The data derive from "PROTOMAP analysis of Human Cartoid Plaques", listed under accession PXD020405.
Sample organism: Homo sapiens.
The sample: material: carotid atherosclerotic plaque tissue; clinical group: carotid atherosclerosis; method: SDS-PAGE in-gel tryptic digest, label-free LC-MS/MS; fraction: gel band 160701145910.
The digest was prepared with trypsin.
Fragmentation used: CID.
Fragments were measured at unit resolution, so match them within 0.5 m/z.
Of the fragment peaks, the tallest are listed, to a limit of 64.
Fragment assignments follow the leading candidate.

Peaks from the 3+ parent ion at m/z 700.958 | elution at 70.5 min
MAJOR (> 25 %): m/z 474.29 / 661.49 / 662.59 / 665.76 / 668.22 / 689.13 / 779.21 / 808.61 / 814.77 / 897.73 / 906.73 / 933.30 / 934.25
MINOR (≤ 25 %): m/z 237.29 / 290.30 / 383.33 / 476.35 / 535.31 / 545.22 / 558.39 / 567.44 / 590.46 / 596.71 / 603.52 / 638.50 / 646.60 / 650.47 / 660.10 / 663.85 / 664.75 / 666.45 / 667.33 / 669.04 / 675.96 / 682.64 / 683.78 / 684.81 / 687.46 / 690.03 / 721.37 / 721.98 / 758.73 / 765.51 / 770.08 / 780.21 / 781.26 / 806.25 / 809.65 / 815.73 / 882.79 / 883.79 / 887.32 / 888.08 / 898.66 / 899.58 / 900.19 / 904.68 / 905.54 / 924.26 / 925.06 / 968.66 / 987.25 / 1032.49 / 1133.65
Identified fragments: 779.21 = y_6; 882.79 = y_14^2; 933.30 = y_15^2 +T; 668.22 = y_16^3 +H; 924.26 = b_7; 661.49 = b_11^2; 906.73 = b_15^2; 780.21 = y_6 isotope; 925.06 = b_7 isotope
Sequence: VHTEC[Carbamidomethyl]C[Carbamidomethyl]HGDLLEC[Propionamide]ADDR
Match confidence: less likely, 35%
Alternative assignments: none close
Observed mass: 2099.852 Da